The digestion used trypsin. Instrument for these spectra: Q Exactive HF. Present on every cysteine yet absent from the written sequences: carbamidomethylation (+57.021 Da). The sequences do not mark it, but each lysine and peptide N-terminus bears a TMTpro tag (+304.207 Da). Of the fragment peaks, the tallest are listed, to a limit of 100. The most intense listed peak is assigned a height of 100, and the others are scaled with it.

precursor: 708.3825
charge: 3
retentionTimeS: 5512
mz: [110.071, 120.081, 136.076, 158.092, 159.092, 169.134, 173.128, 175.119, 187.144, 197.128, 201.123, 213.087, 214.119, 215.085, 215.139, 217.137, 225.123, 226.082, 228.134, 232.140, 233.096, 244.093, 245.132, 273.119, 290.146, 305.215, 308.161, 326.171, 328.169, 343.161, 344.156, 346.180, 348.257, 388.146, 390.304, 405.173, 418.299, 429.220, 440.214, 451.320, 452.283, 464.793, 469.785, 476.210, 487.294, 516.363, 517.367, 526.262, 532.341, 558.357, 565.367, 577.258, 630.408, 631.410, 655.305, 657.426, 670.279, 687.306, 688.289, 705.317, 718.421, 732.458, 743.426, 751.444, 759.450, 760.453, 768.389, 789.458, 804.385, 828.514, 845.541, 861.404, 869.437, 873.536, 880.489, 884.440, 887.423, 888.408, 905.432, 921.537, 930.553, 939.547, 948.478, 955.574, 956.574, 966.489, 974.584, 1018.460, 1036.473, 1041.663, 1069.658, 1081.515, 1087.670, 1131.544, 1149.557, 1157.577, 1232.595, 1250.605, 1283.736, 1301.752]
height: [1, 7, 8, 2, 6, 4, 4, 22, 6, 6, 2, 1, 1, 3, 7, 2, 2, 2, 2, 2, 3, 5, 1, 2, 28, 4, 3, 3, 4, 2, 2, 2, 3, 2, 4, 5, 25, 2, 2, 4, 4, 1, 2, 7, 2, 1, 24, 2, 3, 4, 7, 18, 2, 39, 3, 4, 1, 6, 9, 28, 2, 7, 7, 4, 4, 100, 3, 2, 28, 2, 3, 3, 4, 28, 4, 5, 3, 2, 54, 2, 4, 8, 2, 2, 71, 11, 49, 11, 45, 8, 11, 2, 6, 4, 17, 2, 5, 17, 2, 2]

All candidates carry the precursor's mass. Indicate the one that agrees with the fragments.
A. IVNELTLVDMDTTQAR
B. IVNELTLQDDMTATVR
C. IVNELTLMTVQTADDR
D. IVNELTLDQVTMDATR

The answer is C.

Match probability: 0.99
Matched peaks:
760.453: b4
956.574: b6-18
905.432: y8
974.584: b6
1036.473: y9
631.410: b3
290.146: y2
705.317: y6
804.385: y7
873.536: b5
418.299: b1
517.367: b2
175.119: y1
577.258: y5
1149.557: y10
1250.605: y11
1069.658: b7-18
1018.460: y9-18
688.289: y6-17
743.426: b4-17
732.458: a4
476.210: y4
215.139: LT internal
197.128: LT-18 internal
687.306: y6-18
1087.670: b7
187.144: LT-28 internal
244.093: NE internal
405.173: y3
1232.595: y11-18
390.304: a1
1131.544: y10-18
173.128: TV-28 internal
305.215: tag ion
328.169: TLM-18 internal
215.085: MT-18 internal
887.423: y8-18
233.096: MT internal
845.541: a5
888.408: y8-17
158.092: y1-17
217.137: LM-28 internal
1301.752: b9-18
273.119: y2-17
346.180: TLM internal
228.134: VQ internal
226.082: NE-18 internal
344.156: y6-18^2+
201.123: TV internal
388.146: y3-17
343.161: VNE internal
214.119: VN internal
245.132: LM internal